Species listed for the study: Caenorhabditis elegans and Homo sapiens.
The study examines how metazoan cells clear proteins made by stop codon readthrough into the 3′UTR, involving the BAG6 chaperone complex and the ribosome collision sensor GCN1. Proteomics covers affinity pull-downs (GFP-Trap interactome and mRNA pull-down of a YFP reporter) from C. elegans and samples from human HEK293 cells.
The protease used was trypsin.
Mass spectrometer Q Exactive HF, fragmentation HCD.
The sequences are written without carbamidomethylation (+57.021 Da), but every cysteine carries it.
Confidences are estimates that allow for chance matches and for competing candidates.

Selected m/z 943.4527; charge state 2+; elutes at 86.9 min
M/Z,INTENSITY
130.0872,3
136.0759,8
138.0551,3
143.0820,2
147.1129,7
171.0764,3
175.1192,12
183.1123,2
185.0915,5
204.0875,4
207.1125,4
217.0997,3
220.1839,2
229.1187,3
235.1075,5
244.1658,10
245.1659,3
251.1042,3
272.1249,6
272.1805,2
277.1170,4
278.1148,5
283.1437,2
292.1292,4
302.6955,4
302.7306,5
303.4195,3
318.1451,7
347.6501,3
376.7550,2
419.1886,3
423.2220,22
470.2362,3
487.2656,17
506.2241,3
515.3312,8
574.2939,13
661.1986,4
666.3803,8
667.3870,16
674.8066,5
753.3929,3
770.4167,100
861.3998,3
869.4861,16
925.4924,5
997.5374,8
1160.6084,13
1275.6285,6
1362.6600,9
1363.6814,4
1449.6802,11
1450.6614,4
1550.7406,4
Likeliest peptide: FSTTSSDYQVPVSPQSR, 99%
Precursor mass error: +2.9 ppm; Share of listed intensity explained: 62%; Bonds covered: 12 of 16; From protein: Wsv136 (C38H2.3, Q7YX56); Location: 51-67; Taxon: Caenorhabditis elegans; Order not fixed by the main ion series: F1-S2, P11-V12, P14-S16
Matched peaks: immonium Y = 136.0759, y1 = 175.1192, SP internal = 185.0915, a2 = 207.1125, b2-H2O = 217.0997, b2 = 235.1075, YQ internal = 292.1292, b3-H2O = 318.1451, b4-H2O = 419.1886, y4-NH3 = 470.2362, y4 = 487.2656, b5-H2O = 506.2241, y5 = 574.2939, y7-NH3 = 753.3929, y7 = 770.4167, y16-NH3 2+ = 861.3998, y8 = 869.4861, y9 = 997.5374, y10 = 1160.6084, y11 = 1275.6285, y12 = 1362.6600, y13 = 1449.6802, y14 = 1550.7406